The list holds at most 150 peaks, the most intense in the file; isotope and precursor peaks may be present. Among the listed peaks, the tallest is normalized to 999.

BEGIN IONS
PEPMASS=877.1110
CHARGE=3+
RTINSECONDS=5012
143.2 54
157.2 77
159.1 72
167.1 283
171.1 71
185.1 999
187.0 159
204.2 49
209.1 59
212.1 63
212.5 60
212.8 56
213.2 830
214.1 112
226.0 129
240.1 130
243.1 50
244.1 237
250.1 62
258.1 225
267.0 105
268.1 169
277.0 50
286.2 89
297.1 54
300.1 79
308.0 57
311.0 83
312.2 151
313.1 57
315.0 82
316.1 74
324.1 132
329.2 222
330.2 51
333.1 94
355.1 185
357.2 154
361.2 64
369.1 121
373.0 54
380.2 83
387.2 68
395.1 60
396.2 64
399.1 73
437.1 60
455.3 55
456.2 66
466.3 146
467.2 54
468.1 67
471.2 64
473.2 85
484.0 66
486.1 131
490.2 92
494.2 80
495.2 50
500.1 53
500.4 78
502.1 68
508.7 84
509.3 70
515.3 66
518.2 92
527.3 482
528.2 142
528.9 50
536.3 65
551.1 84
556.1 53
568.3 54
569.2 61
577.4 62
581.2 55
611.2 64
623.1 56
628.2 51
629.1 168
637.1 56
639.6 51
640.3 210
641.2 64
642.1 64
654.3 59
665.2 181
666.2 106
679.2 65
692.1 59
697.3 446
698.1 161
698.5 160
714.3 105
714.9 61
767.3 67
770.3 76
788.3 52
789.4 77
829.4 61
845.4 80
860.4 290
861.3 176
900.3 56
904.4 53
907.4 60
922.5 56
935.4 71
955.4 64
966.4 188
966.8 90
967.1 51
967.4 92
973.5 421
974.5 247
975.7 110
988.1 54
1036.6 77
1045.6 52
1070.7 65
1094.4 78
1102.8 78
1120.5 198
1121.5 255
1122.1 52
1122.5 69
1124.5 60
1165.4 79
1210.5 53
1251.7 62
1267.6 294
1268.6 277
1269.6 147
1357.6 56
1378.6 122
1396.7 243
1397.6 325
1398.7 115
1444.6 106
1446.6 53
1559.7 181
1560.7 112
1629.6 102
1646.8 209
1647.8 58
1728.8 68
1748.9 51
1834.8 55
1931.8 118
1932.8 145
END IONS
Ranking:
#1 VLVSGLEPSTSYEFFLYGLH(+57.02)EGK	highly likely, 90%
Modifications: carbamidomethylation on H20; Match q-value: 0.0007; Neutral mass: 2628.311 Da; Order not fixed by the main ion series: V1-L2, S4-G5, L6-E7, S9-T10, G22-K23
Assignments: y2 204.2, y3 333.1, y3²⁺ 167.1, y4 527.3, y5 640.3, y6 697.3, y7 860.4, y8 973.5, y9 1120.5, y10 1267.6, y11 1396.7, y11³⁺ 466.3, y12 1559.7, y13 1646.8, y15 1834.8, y16 1931.8, y16²⁺ 966.4, b2 213.2, b3 312.2, b5 456.2, y2-NH3 187.0, y4-H2O 509.3, a2 185.1, y4 isotope 528.2, y5 isotope 641.2, y7 isotope 861.3, y8 isotope 974.5, y10 isotope 1268.6, y12 isotope 1560.7, y13 isotope 1647.8, y16 isotope 1932.8

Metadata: Proteins were subjected to digestion with trypsin. Dissociation method: HCD. Low-resolution MS/MS; allow 0.5 m/z on fragment masses.